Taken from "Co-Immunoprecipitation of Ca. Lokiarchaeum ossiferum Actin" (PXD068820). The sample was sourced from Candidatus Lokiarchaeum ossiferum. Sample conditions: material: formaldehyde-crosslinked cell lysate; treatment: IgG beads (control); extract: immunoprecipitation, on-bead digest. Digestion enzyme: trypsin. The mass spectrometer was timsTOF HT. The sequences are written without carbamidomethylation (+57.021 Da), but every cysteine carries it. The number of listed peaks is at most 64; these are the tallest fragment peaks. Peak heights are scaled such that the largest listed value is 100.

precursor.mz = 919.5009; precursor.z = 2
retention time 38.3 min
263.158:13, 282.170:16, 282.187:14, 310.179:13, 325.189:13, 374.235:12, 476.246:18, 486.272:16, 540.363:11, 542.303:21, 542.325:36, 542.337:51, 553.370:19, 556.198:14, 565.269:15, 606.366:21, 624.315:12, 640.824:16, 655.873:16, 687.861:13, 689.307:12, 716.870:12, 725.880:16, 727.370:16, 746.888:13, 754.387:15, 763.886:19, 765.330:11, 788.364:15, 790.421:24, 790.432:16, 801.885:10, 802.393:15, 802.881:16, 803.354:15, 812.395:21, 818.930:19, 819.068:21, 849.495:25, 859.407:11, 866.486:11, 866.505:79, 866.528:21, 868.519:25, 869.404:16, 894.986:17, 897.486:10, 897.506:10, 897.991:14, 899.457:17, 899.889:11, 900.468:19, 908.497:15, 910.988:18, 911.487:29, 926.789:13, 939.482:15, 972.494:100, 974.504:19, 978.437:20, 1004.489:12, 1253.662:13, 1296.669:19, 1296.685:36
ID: TIRDNGMAIPVQPAINK [fairly confident, 90%]
PTMs: none
Molecular formula: C79H136N24O24S
Theoretical neutral mass: 1836.9880 Da
Error: -0.4 ppm
Matched intensity: 30%
Backbone bonds with an ion: 6 of 16
Precursor neutral mass: 1836.987 Da
Assignments: 374.235 = y3+; 542.325 = y5+; 866.505 = y8+; 486.272 = b4+; 788.364 = b7+; 859.407 = b8+; 972.494 = b9+; 1296.669 = b12+; 849.495 = y8-NH3+; 725.880 = y14-NH3++; 910.988 = p-NH3++; 911.487 = p-NH3++ M+1